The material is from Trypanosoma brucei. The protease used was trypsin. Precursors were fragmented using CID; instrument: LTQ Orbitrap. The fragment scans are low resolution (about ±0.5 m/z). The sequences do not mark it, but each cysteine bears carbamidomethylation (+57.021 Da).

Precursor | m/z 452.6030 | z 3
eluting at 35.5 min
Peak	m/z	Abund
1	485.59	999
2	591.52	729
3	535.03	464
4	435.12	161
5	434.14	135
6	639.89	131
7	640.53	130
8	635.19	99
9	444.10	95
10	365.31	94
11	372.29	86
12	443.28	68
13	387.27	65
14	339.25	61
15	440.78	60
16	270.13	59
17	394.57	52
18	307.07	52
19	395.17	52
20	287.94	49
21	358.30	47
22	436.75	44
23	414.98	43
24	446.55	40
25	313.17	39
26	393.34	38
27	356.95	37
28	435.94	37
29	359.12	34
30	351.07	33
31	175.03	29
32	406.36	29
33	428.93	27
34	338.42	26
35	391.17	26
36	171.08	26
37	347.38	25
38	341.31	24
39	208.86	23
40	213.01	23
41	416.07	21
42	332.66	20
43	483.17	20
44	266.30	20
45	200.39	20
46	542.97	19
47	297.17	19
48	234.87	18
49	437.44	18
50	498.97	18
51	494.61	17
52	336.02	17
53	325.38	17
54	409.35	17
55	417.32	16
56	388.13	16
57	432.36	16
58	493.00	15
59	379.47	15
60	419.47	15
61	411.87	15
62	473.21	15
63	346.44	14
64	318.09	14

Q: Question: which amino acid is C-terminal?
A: Arginine [R].

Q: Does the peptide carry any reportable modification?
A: No, there is none to report.

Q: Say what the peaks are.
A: y6^2+ (372.29); y7^2+ +E (436.75); y8^2+ +P (485.59); y11^2+ +SLV (635.19); y9^2+ or b10^2+ (535.03); y10^2+ or b11^2+ (591.52)

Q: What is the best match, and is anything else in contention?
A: SSLVPEVLDKLR (99%)

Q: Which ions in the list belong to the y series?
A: y6, y7, y8 and y11.

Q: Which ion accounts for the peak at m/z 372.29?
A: The annotation at m/z 372.29 is y6^2+, which stands for the last 6 residues (VLDKLR), charge 2+.

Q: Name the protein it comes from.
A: GMP synthase (glutamine-hydrolyzing) (Tb07.43M14.550, Q57V01), residues 549 to 560.

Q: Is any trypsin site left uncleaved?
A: 1 missed, following K10.